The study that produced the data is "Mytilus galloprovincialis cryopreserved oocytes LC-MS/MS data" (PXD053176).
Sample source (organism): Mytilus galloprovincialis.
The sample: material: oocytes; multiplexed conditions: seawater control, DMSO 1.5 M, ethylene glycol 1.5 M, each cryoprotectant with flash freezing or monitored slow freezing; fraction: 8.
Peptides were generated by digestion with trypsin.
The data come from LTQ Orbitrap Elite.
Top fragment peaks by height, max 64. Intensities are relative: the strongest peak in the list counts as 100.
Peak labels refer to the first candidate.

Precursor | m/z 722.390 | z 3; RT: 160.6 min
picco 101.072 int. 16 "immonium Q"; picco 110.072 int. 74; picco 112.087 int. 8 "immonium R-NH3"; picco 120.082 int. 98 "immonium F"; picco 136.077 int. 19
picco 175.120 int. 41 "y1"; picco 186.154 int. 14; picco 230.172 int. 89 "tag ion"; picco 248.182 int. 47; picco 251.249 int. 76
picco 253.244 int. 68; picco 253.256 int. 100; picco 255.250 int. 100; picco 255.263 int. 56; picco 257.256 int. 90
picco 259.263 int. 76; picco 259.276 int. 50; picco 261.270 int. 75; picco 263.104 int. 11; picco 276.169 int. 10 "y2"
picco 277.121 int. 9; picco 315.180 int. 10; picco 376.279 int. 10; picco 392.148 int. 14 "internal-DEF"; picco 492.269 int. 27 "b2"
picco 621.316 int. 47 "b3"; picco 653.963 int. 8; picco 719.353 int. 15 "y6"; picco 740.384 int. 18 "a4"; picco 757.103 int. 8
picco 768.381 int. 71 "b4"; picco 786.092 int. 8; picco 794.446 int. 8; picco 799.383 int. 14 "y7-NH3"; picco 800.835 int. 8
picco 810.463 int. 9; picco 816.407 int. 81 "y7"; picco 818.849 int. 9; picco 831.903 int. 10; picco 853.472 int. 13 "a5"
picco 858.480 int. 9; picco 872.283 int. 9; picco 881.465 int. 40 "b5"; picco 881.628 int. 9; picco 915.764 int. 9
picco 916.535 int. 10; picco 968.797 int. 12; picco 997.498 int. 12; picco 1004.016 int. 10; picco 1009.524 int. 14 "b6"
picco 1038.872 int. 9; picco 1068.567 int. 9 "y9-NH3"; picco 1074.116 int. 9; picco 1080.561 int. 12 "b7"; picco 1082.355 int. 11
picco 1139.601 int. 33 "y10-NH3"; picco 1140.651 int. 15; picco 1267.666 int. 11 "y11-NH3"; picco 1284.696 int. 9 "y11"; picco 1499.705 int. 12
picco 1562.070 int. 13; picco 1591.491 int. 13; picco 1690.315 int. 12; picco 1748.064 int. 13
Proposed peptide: [TMT6plex]-FDEFLQAIRPPMSQTR [99%]
Chemical formula: C94[13C]4H154N25[15N]O27S
Intensity explained: 38%
Bonds covered: 10 of 15
Measured neutral mass: 2164.148 Da
Order not fixed by the main ion series: F1-D2, I8-R9, P11-Q14